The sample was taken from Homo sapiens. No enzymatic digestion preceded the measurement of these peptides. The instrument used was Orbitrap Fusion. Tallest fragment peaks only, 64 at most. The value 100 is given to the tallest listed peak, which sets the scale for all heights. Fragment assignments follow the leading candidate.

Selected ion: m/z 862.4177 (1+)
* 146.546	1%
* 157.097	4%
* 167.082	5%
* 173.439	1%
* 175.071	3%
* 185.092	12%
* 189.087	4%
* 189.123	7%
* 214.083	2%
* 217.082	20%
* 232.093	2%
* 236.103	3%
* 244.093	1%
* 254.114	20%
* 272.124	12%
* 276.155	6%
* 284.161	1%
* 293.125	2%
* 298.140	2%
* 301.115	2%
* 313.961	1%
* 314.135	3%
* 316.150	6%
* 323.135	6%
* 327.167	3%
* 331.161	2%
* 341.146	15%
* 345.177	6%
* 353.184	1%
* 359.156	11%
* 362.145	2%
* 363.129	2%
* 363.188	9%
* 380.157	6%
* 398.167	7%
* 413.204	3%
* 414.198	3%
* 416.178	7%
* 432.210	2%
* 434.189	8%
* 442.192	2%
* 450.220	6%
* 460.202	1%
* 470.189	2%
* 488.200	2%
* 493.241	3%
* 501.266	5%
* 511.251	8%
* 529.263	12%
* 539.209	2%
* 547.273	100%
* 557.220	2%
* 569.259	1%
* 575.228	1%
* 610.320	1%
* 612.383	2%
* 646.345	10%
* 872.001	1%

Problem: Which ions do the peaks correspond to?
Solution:
189.123 → y2
276.155 → y3
363.188 → y4
450.220 → y5
547.273 → y6
646.345 → y7
217.082 → b2
316.150 → b3
413.204 → b4
345.177 → y4-18
432.210 → y5-18
529.263 → y6-18
569.259 → b6-18
189.087 → a2
157.097 → internal PS-28
167.082 → internal PS-18
175.071 → internal SS
185.092 → internal PS
214.083 → internal SSG-18
232.093 → internal SSG
254.114 → internal PSS-18
272.124 → internal PSS
284.161 → internal VPS
359.156 → internal PSSS
416.178 → internal PSSSG

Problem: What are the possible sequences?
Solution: SEVPSSSGI (prob. 99%)

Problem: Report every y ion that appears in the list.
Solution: y2, y3, y4, y5, y6 and y7.

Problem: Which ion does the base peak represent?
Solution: m/z 547.273: y6, the last 6 residues (PSSSGI), charge 1+.

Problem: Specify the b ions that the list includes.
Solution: b2, b3 and b4.